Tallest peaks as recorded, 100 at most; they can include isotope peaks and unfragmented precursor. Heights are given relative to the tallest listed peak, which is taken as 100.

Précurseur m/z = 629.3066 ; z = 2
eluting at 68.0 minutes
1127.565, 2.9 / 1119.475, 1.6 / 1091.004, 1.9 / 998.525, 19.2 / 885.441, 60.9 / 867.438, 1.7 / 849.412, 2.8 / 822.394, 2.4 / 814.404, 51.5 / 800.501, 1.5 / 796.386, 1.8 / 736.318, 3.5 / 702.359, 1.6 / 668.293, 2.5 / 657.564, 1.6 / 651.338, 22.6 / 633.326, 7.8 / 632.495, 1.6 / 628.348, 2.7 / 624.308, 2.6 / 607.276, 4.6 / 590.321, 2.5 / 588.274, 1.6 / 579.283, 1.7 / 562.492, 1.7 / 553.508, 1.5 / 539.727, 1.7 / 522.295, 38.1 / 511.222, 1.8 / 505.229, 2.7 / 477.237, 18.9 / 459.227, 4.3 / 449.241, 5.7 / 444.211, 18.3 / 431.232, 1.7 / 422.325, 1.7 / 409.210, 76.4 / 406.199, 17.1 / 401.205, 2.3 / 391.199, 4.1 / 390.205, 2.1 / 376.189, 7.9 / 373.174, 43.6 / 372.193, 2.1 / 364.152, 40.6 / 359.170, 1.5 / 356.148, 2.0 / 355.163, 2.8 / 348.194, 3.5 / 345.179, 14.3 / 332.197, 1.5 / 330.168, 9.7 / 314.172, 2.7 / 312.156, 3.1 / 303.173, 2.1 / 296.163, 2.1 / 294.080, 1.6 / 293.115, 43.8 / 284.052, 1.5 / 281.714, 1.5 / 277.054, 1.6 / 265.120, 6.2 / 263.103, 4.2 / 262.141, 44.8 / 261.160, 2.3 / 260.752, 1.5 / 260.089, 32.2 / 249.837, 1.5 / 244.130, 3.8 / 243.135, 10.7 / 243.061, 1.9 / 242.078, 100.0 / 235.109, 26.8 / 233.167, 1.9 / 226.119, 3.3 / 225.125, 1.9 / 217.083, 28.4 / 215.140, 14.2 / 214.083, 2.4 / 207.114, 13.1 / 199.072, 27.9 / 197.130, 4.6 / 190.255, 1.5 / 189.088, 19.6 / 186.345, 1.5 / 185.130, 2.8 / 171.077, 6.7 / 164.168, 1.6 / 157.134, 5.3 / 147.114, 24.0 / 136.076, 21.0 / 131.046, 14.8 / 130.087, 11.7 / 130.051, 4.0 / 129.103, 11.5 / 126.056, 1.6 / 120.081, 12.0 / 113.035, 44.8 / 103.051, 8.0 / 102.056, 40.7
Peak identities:
- y1, 147.11
- y2, 262.14
- y3, 409.21
- y4, 522.30
- y5, 651.34
- y6, 814.40
- y7, 885.44
- y8, 998.53
- y9, 1127.57
- b1, 131.05
- b2, 260.09
- b3, 373.17
- b4, 444.21
- b5, 607.28
- b6, 736.32
- b7, 849.41
- y1-18, 129.10
- y1-17, 130.09
- y2-18, 244.13
- y3-18, 391.20
- y5-18, 633.33
- y6-18, 796.39
- b2-18, 242.08
- b3-18, 355.16
- a1, 103.05
- a3, 345.18
- a5, 579.28
- internal LA-28, 157.13
- internal LA, 185.13
- internal AY-28, 207.11
- internal EL-28, 215.14
- internal EL-18, 225.13
- internal IF-28, 233.17
- internal AY, 235.11
- internal EL, 243.14
- internal IF, 261.16
- internal FD, 263.10
- internal YE-28, 265.12
- internal YE, 293.12
- internal ELA-18, 296.16
- internal ELA, 314.17
- internal LAY, 348.19
- internal AYE, 364.15
- internal EIF-18, 372.19
- internal IFD, 376.19
- internal EIF, 390.21
- internal YEI, 406.20
- internal ELAY, 477.24
- internal EIFD, 505.23
- imm(E), 102.06
- imm(F), 120.08
- imm(Y), 136.08
Interpretation: (+43.01)-SELAYEIFDK (prob. 0.99)
Mods: carbamylation on the N-terminus | Precursor mass error: +4.9 ppm | Protein match: Myomesin-2 (MYOM2, P54296) | Species: Homo sapiens | Observed mass: 1256.599 Da | Residues the ladder does not order: none

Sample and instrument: This one is from Homo sapiens. Conditions of this sample: clinical group: histologically normal; time: adult; material: heart; extract: basic reversed-phase peptide fractionation; method: basic reversed-phase fractionation, LTQ Orbitrap Velos; fraction: 18. Enzyme used for proteolysis: trypsin. Fragmentation | HCD.